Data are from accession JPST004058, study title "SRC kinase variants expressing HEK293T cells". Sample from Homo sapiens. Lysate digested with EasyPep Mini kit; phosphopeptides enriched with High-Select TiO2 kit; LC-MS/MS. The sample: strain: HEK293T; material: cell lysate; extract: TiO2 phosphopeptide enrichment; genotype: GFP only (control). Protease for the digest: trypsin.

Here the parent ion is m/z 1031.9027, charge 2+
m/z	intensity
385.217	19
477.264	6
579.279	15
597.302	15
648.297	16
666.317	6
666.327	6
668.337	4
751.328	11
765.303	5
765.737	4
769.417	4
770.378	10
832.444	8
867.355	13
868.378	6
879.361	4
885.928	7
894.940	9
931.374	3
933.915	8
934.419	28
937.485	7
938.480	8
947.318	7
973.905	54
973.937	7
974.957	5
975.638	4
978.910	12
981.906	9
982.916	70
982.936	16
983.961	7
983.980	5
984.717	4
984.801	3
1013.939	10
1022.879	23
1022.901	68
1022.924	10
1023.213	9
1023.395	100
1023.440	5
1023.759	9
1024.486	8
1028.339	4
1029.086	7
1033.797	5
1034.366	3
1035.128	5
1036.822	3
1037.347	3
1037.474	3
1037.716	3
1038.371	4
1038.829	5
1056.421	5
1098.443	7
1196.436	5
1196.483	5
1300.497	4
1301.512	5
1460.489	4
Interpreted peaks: 1023.395 precursor-NH3^2+; 982.916 precursor-H3PO4^2+; 1022.901 precursor-H2O^2+; 385.217 b3; 597.302 b5; 579.279 b5-H2O; 867.355 y7; 938.480 y9-H3PO4 iso1; 1098.443 b10-H3PO4; 937.485 y9-H3PO4; 666.317 b6-H3PO4; 1196.436 b10; 1028.339 b8; 1460.489 b12
Matches:
* ERVPDS[+79.9663]PS[+79.9663]PAPS[+79.9663]LEEGR | likely